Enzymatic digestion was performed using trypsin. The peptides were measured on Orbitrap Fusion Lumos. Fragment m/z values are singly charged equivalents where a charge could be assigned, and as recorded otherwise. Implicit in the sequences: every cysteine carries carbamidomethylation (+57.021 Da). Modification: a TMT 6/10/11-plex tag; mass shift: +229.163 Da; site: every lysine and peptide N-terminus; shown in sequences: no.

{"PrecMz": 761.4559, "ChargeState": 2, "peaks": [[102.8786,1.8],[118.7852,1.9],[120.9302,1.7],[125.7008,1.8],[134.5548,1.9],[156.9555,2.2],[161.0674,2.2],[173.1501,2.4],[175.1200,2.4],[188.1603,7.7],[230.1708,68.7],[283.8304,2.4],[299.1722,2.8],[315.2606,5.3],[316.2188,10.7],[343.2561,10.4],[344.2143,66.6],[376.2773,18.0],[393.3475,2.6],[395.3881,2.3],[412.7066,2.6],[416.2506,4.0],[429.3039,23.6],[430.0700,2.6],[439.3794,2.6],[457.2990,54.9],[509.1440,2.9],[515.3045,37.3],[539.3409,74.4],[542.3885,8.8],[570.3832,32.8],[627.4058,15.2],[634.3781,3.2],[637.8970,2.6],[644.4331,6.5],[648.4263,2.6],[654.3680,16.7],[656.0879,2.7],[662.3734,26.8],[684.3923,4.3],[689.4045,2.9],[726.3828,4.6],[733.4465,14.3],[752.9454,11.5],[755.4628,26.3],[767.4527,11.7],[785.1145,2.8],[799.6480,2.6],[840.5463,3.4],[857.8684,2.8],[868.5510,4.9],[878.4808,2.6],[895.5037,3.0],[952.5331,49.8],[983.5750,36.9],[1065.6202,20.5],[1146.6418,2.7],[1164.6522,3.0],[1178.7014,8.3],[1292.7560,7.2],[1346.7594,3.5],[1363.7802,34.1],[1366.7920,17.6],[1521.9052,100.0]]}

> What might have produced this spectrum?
{"NLIGQLDYK": 0.99}

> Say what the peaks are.
cleaved tag at 230.17 | int. IGQ at 299.17 | a1 at 316.22 | b1 at 344.21 | y1 at 376.28 | a2 at 429.30 | b2 at 457.30 | y2 at 539.34 | a3 at 542.39 | b3 at 570.38 | b4 at 627.41 | y3 at 654.37 | parent-NH3^2 at 752.95 | b5 at 755.46 | y4 at 767.45 | b6 at 868.55 | y5-NH3 at 878.48 | y5 at 895.50 | y6 at 952.53 | b7 at 983.58 | y7 at 1065.62 | b8 at 1146.64 | y8 at 1178.70 | parent at 1521.91

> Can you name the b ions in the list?
b1, b2, b3, b4, b5, b6, b7 and b8.

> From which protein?
Trifunctional enzyme subunit alpha, mitochondrial (Hadha, Q8BMS1), residues 428 to 436.

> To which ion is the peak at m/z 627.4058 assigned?
The ion observed at m/z 627.4058 is b4. It represents the first 4 residues (NLIG), charge 1+.

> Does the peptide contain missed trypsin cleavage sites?
None were missed.